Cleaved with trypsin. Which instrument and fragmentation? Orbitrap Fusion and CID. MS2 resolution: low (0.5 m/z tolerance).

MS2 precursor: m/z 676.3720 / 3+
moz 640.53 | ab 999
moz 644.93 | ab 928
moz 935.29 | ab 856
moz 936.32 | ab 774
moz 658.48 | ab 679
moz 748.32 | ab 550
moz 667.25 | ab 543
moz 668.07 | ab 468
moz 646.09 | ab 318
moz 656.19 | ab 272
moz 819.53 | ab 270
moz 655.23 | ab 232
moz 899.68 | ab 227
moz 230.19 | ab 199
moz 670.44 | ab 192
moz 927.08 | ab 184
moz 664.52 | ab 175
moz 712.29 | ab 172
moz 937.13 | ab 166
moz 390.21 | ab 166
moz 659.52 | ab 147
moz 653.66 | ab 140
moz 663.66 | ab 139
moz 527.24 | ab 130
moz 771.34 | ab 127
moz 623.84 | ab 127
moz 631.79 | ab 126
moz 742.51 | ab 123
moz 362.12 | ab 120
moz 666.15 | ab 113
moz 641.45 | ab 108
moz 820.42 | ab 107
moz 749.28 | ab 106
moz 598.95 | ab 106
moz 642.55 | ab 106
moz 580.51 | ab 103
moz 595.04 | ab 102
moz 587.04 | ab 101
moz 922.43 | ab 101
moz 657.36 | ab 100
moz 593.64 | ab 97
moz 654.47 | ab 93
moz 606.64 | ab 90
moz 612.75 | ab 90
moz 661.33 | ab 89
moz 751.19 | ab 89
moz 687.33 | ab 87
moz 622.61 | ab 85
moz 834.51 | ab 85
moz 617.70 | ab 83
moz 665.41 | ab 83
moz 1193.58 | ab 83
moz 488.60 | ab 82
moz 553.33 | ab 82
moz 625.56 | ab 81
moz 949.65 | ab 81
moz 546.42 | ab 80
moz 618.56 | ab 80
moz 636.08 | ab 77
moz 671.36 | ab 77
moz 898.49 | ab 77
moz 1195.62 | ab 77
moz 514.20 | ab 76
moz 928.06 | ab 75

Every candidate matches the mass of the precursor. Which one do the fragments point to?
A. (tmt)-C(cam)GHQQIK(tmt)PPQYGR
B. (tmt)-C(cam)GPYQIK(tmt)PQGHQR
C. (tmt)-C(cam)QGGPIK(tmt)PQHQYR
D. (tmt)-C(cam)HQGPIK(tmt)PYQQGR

Selected: D, (tmt)-C(cam)HQGPIK(tmt)PYQQGR.

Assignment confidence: 0.99
Fragment annotation: 362.12 a1; 390.21 b1; 514.20 b9^3; 527.24 b2; 553.33 y7^2; 640.53 b7^2; 655.23 b3; 658.48 y9^2; 670.44 prec-18^3; 687.33 y10^2; 712.29 b4; 748.32 y6; 749.28 y6 isotope; 751.19 y11^2; 819.53 y12^2; 834.51 b10^2; 898.49 b11^2; 922.43 b6; 927.08 b12^2